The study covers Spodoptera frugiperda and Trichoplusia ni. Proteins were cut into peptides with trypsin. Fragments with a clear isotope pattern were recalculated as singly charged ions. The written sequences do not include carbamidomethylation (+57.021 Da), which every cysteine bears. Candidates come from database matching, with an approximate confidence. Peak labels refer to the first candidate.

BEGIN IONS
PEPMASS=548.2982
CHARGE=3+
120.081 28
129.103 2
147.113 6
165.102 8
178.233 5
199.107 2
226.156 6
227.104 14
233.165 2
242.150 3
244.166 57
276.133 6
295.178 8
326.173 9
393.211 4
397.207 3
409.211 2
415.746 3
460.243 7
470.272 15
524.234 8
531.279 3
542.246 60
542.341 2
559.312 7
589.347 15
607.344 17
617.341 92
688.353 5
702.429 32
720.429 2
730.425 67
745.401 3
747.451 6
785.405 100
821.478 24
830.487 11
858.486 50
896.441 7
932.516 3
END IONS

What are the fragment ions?
y_7 = 785.405, b_5 = 617.341, b_6 = 730.425, internal-PEVTD = 542.246, y_2 = 244.166, b_7 = 858.486, a_6 = 702.429, imm F = 120.081, a_5 = 589.347, b_4 = 470.272, internal-PE = 227.104, a_7 = 830.487, internal-PEV = 326.173, y_8-NH3 = 896.441, y_4 = 460.243, y_5 = 559.312, y_1 = 147.113, y_2-H2O = 226.156, y_6 = 688.353, internal-LQ = 242.150, internal-PE-CO = 199.107, y_1-H2O = 129.103

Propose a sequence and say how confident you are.
ARELFLQPEVTDPK - 99%

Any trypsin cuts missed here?
No cut occurred after R2, so the count is 1.

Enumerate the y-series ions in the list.
y1, y2, y4, y5, y6 and y7.